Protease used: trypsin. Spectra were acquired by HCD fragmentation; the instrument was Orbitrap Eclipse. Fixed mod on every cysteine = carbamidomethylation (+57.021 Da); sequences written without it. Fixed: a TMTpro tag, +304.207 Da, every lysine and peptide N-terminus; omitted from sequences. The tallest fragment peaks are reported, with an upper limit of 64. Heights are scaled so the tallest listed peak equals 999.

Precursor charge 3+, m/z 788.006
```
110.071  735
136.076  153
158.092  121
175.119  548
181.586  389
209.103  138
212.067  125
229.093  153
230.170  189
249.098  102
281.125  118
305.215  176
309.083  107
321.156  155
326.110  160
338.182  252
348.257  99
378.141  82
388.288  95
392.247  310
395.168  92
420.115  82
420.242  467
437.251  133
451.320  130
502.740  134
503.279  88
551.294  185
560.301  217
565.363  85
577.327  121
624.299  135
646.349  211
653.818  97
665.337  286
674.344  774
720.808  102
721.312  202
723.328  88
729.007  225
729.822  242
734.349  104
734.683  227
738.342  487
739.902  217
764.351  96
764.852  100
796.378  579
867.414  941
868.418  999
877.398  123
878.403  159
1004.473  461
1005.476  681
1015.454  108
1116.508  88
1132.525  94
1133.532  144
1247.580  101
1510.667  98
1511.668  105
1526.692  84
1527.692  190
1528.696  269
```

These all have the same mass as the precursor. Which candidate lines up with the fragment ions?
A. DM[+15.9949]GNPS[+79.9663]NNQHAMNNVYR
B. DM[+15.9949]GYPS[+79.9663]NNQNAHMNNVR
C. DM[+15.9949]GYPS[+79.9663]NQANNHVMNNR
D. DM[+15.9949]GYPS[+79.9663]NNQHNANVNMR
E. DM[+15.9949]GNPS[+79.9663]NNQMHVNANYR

A. Looking at matched b and y ions, we get 13 for A, 3 for B, 3 for C, 3 for D and 8 for E.

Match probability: 99%
Peak annotations:
175.119	y(1)
338.182	y(2)
437.251	y(3)
551.294	y(4)
665.337	y(5)
796.378	y(6)
867.414	y(7)
1004.473	y(8)
502.740	y(8)^2
1132.525	y(9)
420.242	b(1)
624.299	b(3)
738.342	b(4)
158.092	y(1)-17
321.156	y(2)-17
1526.692	y(13)-98
503.279	b(2)-64
560.301	b(3)-64
674.344	b(4)-64
721.312	b(4)-17
392.247	a(1)
209.103	int(HA)
229.093	int(NN)
110.071	imm. H
136.076	imm. Y
305.215	whole tag
868.418	y(7)+i